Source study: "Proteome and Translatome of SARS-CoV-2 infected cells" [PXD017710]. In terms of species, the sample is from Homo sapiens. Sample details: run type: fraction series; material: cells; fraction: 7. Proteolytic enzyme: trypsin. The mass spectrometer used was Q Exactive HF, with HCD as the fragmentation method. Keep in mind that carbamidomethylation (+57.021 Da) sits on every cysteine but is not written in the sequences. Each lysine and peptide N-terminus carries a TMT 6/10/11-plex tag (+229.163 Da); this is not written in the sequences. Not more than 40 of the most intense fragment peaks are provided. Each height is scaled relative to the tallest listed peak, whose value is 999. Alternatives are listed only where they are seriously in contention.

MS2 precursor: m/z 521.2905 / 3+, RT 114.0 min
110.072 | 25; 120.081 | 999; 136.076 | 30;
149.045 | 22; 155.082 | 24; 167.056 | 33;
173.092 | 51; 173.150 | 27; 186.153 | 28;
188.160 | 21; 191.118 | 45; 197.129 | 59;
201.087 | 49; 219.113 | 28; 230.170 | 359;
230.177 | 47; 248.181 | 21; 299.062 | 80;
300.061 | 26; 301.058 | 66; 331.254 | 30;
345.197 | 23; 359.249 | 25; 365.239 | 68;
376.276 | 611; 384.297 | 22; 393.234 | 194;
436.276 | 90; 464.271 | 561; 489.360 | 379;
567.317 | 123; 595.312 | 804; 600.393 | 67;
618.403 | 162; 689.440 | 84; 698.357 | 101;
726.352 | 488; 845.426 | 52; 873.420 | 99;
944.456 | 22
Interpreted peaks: 120.081 is Imm-F | 136.076 is Imm-Y | 173.092 is AE-CO internal | 191.118 is FA-CO internal | 201.087 is AE internal | 219.113 is FA internal | 230.170 is cleaved tag | 359.249 is y1-NH3 | 365.239 is a1 | 376.276 is y1 | 393.234 is b1 | 436.276 is a2 | 464.271 is b2 | 489.360 is y2 | 567.317 is a3 | 595.312 is b3 | 600.393 is y3-H2O | 618.403 is y3 | 689.440 is y4 | 698.357 is a4 | 726.352 is b4 | 845.426 is a5 | 873.420 is b5 | 944.456 is b6
First choice: YAMMFAELK (0.99)
Chemical formula: C67[13C]8H118N12[15N]2O17S2 | Intensity explained: 91%